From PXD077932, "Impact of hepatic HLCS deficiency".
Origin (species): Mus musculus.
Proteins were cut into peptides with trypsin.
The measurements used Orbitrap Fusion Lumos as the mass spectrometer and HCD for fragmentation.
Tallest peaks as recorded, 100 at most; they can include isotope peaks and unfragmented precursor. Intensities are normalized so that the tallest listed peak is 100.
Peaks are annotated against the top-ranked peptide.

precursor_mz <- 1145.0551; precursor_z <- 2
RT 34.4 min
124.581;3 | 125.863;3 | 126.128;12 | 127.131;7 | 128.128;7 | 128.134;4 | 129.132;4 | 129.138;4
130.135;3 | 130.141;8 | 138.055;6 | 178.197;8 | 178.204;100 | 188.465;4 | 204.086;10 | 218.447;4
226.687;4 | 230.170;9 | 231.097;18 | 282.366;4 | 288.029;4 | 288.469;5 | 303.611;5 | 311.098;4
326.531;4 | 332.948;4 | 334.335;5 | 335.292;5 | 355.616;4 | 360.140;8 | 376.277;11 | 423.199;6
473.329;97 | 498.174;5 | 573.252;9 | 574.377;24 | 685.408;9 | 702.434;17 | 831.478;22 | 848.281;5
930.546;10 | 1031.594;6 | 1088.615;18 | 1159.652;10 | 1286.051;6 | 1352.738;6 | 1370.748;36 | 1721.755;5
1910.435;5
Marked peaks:
376.28	y1
473.33	y2
574.38	y3
702.43	y4
831.48	y5
930.55	y6
1031.59	y7
1088.62	y8
1159.65	y9
1370.75	y11
231.10	b2
360.14	b3
573.25	b5
685.41	y4-NH3
1352.74	y11-H2O
230.17	whole tag
126.13	reporter ion
127.13	reporter ion
128.13	reporter ion
128.13	reporter ion
129.13	reporter ion
129.14	reporter ion
130.14	reporter ion
130.14	reporter ion
Sequence: TEENVSDGSPNAGTVEQTPK(+229.16)
P(correct): 99%
Other contenders: none close
Formula: C91[13C]4H154N25[15N]O39; Calculated monoisotopic mass: 2288.0971 Da; Precursor error: -0.6 ppm; Intensity explained: 62%; Protein match: Cyclin-dependent kinase inhibitor 1B (Cdkn1b, P46414); Position in protein: 170-189; Precursor neutral mass: 2288.096 Da